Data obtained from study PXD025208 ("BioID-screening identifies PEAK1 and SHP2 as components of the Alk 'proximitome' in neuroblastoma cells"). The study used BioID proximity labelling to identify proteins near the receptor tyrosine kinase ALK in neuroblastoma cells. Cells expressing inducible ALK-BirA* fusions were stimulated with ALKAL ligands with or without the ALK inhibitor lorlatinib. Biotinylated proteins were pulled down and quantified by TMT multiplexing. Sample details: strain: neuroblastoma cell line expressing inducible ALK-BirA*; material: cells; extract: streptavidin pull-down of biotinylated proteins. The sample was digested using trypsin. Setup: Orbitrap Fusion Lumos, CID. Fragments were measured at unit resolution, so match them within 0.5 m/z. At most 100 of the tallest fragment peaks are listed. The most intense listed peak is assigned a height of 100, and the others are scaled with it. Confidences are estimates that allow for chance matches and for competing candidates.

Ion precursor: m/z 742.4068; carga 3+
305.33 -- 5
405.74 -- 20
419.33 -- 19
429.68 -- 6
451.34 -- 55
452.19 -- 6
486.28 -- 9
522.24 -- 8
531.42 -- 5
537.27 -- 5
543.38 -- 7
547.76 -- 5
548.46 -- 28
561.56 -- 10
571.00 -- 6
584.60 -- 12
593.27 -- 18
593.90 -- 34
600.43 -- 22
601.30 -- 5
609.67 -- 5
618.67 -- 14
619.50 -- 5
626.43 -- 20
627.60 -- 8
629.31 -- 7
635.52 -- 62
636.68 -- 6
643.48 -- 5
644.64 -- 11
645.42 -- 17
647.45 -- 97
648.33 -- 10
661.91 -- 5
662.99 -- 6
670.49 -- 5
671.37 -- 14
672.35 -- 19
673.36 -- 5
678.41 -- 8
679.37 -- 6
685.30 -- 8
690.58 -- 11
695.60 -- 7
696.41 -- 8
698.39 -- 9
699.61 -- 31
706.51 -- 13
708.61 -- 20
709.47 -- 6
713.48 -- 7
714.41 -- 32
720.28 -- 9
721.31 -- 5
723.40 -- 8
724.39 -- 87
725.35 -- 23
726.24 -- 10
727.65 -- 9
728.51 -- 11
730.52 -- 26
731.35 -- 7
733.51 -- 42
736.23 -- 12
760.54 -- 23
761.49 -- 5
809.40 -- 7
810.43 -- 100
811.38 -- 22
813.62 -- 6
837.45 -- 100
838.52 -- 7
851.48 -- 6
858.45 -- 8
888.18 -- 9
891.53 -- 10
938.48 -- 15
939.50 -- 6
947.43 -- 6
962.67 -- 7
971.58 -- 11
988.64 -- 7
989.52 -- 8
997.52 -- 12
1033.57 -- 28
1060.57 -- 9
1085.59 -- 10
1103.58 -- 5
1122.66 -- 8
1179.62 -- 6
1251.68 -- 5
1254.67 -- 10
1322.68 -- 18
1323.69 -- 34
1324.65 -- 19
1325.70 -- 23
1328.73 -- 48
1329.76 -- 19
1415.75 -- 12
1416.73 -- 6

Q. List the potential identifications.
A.
- [TMTpro]-NPGVWLNTTQPLC[Methylthio]K[TMTpro] [secure, 99%]

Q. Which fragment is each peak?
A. 810.43 -> y4+, 635.52 -> b9-H2O++, 451.34 -> y1+, 593.90 -> b8++, 699.61 -> b10-H2O++, 811.38 -> y4+ iso1, 600.43 -> y2+, 405.74 -> y4++, 708.61 -> b10++, 672.35 -> b4+, 419.33 -> b1+, 938.48 -> y5+, 1415.75 -> b10+, 971.58 -> b6+, 644.64 -> b9++, 1085.59 -> b7+, 1254.67 -> y8+, 888.18 -> b13++, 858.45 -> b5+, 696.41 -> y3-NH3+, 713.48 -> y3+, 543.38 -> b7++, 452.19 -> y1+ iso1, 571.00 -> y7++, 1416.73 -> b10+ iso1, 813.62 -> b12++, 939.50 -> y5+ iso1, 673.36 -> b4+ iso1, 601.30 -> y2+ iso1

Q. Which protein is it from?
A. Methyl-CpG-binding domain protein 3 (MBD3, O95983), residues 203 to 216.

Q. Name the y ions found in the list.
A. y1, y2, y3, y4, y5, y7 and y8.

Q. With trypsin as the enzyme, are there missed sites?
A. There are none.

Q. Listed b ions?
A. b1, b4, b5, b6, b7, b8, b9, b10, b12 and b13.